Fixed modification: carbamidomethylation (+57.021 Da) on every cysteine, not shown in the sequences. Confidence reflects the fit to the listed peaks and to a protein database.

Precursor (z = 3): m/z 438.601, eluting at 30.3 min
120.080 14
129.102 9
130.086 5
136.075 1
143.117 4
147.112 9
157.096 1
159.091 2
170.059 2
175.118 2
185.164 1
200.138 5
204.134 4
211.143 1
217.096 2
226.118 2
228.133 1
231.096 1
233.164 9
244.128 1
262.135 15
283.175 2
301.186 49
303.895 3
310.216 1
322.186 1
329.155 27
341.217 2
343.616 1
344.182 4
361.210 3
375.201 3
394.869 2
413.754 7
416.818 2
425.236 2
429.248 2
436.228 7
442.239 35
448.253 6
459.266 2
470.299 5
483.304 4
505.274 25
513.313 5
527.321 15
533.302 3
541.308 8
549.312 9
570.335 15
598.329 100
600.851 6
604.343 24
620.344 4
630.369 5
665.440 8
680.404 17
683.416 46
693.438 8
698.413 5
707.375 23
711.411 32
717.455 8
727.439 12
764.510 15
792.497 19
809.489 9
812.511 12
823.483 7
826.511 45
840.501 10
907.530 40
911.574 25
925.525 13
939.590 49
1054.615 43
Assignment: IFNIVRPIVDK, probability 99%
Explained intensity: 29%
Backbone bonds with an ion: 9 of 10
Measured neutral mass: 1312.781 Da
Stretches of unproven order: R6-P7
Fragment annotation:
- 120.08: immonium F
- 129.10: y1-H2O
- 130.09: y1-NH3
- 147.11: y1
- 233.16: a2
- 244.13: y2-H2O
- 262.14: y2
- 344.18: y3-NH3
- 361.21: y3
- 375.20: b3
- 413.75: y7++
- 425.24: internal-PIVD
- 470.30: y8++
- 527.32: y9++
- 570.34: b5-NH3
- 600.85: y10++
- 727.44: y6
- 809.49: y7-NH3
- 812.51: a7
- 823.48: b7-NH3
- 826.51: y7
- 840.50: b7
- 939.59: y8
Looks chimeric with: RGDIVGIVGFPGK, 3+, precursor 438.92. Ions: y2 204.13, y3 301.19, b3 329.16, b4 442.24, y4 448.25, y5 505.27, b5 541.31, b6 598.33, y6 604.34, b7 711.41

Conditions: Sample organism: Polytomella sp. SAG 198.80. Sample conditions: strain: SAG 198.80; material: cells; medium: HBP medium with butyrate (1 gC/L); time: exponential growth phase. Enzyme used for proteolysis: trypsin. Measurements were performed with Q Exactive HF as the instrument.